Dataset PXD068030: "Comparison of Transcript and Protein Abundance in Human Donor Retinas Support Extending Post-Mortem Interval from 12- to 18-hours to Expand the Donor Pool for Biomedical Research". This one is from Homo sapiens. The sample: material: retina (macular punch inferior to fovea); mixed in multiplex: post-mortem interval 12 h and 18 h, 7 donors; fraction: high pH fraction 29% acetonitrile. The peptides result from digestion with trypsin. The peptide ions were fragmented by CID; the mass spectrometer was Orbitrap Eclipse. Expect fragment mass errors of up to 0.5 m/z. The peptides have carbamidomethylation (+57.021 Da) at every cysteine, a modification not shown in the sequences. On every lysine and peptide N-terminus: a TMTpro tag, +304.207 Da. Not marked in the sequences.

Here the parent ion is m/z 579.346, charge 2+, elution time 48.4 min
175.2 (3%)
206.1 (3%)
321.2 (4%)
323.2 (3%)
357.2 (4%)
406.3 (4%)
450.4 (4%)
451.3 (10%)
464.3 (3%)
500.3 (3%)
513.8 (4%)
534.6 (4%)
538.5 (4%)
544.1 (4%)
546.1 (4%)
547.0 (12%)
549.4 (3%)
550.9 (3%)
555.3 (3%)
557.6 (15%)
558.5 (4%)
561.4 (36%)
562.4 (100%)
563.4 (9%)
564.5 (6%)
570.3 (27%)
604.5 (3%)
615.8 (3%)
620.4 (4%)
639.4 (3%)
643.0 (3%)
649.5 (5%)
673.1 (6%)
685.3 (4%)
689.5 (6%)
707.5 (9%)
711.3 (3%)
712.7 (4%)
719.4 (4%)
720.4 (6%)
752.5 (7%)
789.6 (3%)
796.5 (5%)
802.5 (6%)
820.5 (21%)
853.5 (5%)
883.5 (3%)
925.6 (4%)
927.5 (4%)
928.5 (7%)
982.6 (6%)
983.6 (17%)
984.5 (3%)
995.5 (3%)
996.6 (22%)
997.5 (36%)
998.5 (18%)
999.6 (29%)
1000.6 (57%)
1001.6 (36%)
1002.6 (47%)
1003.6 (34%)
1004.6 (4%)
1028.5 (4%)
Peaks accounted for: 175.2: y1 | 451.3: y3 | 538.5: y4 | 639.4: y5 | 752.5: y6 | 406.3: b1 | 620.4: b3 | 707.5: b4 | 820.5: b5 | 983.6: b6 | 321.2: y2-NH3 | 689.5: b4-H2O | 802.5: b5-H2O | 570.3: precursor-H2O^2 | 984.5: b6 13C
Match: TLTSLYR (confidence 0.90)
Theoretical neutral mass: 1156.6777 Da
Explained intensity: 18%
Bonds covered: 6 of 6
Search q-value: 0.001
Observed mass: 1156.677 Da
Specificity: one end was not made by the enzyme